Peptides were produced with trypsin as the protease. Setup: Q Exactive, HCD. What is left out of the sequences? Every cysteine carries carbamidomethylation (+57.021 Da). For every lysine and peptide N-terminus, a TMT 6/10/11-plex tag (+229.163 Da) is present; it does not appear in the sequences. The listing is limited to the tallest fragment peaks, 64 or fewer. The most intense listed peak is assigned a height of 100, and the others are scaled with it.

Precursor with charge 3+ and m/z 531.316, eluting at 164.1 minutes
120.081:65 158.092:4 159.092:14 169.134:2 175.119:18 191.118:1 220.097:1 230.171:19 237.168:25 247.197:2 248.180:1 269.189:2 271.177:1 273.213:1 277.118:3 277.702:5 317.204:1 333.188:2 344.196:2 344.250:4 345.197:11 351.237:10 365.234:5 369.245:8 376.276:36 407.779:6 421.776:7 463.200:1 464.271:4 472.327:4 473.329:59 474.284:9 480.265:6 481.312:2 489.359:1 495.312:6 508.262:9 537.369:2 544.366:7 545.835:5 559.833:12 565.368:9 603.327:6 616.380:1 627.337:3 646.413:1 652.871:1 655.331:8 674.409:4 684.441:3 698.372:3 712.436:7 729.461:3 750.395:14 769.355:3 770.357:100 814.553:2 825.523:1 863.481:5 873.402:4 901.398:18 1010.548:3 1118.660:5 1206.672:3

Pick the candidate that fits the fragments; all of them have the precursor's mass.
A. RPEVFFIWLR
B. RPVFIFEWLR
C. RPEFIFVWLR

(B)

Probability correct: 99%
Interpreted peaks: imm(F) = 120.081, y_1-NH3 = 158.092, imm(W) = 159.092, y_1 = 175.119, whole tag = 230.171, y_2-NH3 = 271.177, int(PVF) = 344.196, b_4^2 = 365.234, b_5^2 = 421.776, int(FEW) = 463.200, y_3 = 474.284, b_6^2 = 495.312, b_7^2 = 559.833, b_3-NH3 = 565.368, y_4 = 603.327, b_8^2 = 652.871, b_4-NH3 = 712.436, b_4 = 729.461, y_5 = 750.395, b_5-NH3 = 825.523, y_6 = 863.481, y_7 = 1010.548, b_7 = 1118.660, y_9 = 1206.672
Probable co-eluting peptide: DYFDMFAPK, 3+, precursor 531.28. Ions: y_1 = 376.276, y_2 = 473.329, b_2 = 508.262, y_3 = 544.366, b_3 = 655.331, b_4 = 770.357, b_5 = 901.398